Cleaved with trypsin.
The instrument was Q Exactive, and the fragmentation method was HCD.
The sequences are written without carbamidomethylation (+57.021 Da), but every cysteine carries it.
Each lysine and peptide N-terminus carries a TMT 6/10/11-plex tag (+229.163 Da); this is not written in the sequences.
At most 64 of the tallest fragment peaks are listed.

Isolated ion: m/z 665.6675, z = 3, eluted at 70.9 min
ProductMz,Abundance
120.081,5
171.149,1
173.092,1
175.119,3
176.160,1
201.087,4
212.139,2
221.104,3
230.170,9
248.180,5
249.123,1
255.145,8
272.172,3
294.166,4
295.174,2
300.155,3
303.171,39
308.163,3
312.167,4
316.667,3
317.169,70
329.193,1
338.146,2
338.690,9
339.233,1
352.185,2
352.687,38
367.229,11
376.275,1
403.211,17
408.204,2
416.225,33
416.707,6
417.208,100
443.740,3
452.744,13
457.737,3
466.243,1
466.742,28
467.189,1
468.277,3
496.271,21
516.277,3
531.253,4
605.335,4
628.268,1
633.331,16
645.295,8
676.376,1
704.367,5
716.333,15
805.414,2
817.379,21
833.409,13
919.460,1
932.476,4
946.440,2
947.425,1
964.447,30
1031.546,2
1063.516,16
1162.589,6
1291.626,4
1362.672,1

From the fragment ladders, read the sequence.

The 3+ precursor ion, m/z 665.6675, has neutral mass 1993.981 Da.

From a start of water plus a proton (19.018), the y ions read from the C-terminal end:
y1 175.119: +156.101 = R
y2 272.172: +97.053 = P
y3 329.193: +57.021 = G
y4 416.225: +87.032 = S
y5 531.253: +115.028 = D
y6 645.295: +114.042 = N
y7 716.333: +71.038 = A
y8 817.379: +101.046 = T
y9 964.447: +147.068 = F
y10 1063.516: +99.069 = V
y11 1162.589: +99.073 = V
y12 1291.626: +129.037 = E
y13 1362.672: +71.046 = A
Gap from the last y ion to MH+: 632.32 = a gap that this step does not resolve

b series, N-terminal residue first, counted from a proton (1.007):
b1 367.229: +366.222 = H with the terminal +229.16
b2 496.271: +129.042 = E
b3 633.331: +137.060 = H
b4 704.367: +71.036 = A
b5 833.409: +129.042 = E
b6 932.476: +99.067 = V
b7 1031.546: +99.070 = V

The matching sequence is HEHAEVVFTANDSGPR, which has a calculated mass of 1993.981 Da.

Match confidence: 99%
Fragment ions:
417.208 b5++
317.169 b3++
352.687 b4++
416.225 y4
964.447 y9
466.742 b6++
817.379 y8
496.271 b2
633.331 b3
1063.516 y10
716.333 y7
833.409 b5
367.229 b1
230.170 whole tag
645.295 y6
255.145 y2-NH3
1162.589 y11
120.081 F immonium
704.367 b4
932.476 b6
531.253 y5
1291.626 y12
201.087 internal AE
605.335 a3
312.167 y3-NH3
516.277 b7++
308.163 b3-H2O++
300.155 internal AEV
175.119 y1
468.277 a2
272.172 y2
457.737 b6-H2O++
805.414 a5
408.204 b5-H2O++
338.146 internal EHA
946.440 y9-H2O
1031.546 b7
628.268 y6-NH3
1362.672 y13
947.425 y9-NH3
467.189 internal EHAE
329.193 y3
339.233 a1
173.092 internal TA
676.376 a4
249.123 internal FT